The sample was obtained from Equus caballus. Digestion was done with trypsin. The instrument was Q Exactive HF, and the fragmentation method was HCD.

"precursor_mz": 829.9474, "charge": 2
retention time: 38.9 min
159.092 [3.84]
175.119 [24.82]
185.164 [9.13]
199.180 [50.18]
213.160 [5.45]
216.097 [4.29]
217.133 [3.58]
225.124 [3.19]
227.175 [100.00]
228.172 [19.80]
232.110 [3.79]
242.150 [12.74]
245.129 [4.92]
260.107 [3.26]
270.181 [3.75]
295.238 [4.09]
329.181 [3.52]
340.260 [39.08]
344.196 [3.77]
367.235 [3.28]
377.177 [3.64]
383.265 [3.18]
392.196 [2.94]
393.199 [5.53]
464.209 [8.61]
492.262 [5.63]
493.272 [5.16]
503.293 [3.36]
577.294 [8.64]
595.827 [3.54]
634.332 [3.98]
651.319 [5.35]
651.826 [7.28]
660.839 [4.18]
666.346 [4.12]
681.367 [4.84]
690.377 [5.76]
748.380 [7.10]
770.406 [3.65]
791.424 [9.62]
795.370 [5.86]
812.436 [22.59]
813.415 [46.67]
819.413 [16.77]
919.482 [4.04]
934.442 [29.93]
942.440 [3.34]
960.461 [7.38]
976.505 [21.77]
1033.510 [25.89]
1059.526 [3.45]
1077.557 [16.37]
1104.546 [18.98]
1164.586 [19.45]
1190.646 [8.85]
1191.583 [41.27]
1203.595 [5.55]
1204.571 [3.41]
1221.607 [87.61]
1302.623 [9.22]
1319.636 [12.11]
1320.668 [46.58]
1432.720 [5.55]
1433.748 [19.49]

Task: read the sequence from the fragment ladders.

From precursor m/z 829.9474 and charge 2+, the neutral mass comes to 1657.880 Da.

For the y series, read from the C-terminus and start from water plus a proton (19.018):
y1 175.119: +156.101 = R
y? 503.293: +328.174 = residues left unassigned
y? 634.332: +131.039 = M
y? 748.380: +114.048 = N
y? 819.413: +71.033 = A
y? 934.442: +115.029 = D
y? 1033.510: +99.068 = V
y? 1104.546: +71.036 = A
y? 1191.583: +87.037 = S
y? 1319.636: +128.053 = Q
y? 1432.720: +113.084 = L/I
Difference between MH+ and the last y ion: 226.17 = a gap consistent with L/I + L/I

b ladder, read from the N-terminal end, beginning with a proton (1.007):
b2 227.175: +226.168 = a gap consistent with L/I + L/I
b3 340.260: +113.085 = L/I

Result: <gap 226.168>LQSAVDANM<gap 328.174>R, incomplete where a mass is shown. L is written for L/I.

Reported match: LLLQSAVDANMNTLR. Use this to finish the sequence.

- LL: calculated 226.168, observed 226.168
- NTL: calculated 328.175, observed 328.174
The whole peptide comes to 1657.882 Da, against 1657.880 measured.

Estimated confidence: 99%
Peak assignments: 175.119 y1 | 503.293 y4 | 634.332 y5 | 748.380 y6 | 819.413 y7 | 934.442 y8 | 1033.510 y9 | 1104.546 y10 | 1191.583 y11 | 1319.636 y12 | 1432.720 y13 | 227.175 b2 | 340.260 b3 | 651.319 y12-H2O++ | 199.180 a2 | 216.097 int(QS) | 242.150 int(LQ) | 329.181 int(LQS) | 651.826 y12-H2O++ isotope
Probably mixed in: ILLVGSTGQTLLSSDR (2+), giving 377.177 y3 | 464.209 y4 | 577.294 y5 | 690.377 y6 | 791.424 y7 | 919.482 y8 | 976.505 y9 | 1077.557 y10 | 1164.586 y11 | 1221.607 y12 | 1320.668 y13